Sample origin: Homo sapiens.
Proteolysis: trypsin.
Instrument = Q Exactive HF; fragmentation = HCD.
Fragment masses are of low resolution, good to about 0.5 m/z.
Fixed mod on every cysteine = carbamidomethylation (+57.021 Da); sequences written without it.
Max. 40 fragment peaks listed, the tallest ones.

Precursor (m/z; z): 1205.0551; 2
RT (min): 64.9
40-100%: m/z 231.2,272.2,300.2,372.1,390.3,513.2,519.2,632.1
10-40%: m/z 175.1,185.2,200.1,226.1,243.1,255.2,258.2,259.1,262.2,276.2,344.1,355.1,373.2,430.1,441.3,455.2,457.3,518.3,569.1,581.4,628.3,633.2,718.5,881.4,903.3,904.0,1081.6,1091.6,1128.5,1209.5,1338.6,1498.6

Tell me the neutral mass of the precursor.
With 1.00728 as the proton mass, (m/z − 1.00728) × 2 = 2408.096 Da.

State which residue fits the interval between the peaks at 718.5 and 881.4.
The residue matching the gap of 162.9 is tyrosine (Y), residue mass 163.1.

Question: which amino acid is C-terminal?
R, arginine.

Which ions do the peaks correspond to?
y1+ +R = 175.1; y4+ +MFQ = 581.4; y5+ +H = 718.5; y6+ +Y = 881.4; y8+ +AE = 1081.6; y9+ +Q = 1209.5; y10+ +E = 1338.6; y11+ +C = 1498.6; y14++ +PPI = 903.3; b2+ +QF = 276.2; b3+ +N = 390.3; b2-H2O+ = 258.2; b2-NH3+ = 259.1; b3-H2O+ = 372.1

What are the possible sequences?
QFNLTPPICEQAEYHMFQR
Match confidence: near certain, 99%

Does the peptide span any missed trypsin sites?
No.

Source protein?
Voltage-gated potassium channel subunit beta-2 (KCNAB2, Q13303), residues 204 to 222.

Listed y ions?
y1, y4, y5, y6, y8, y9, y10, y11 and y14.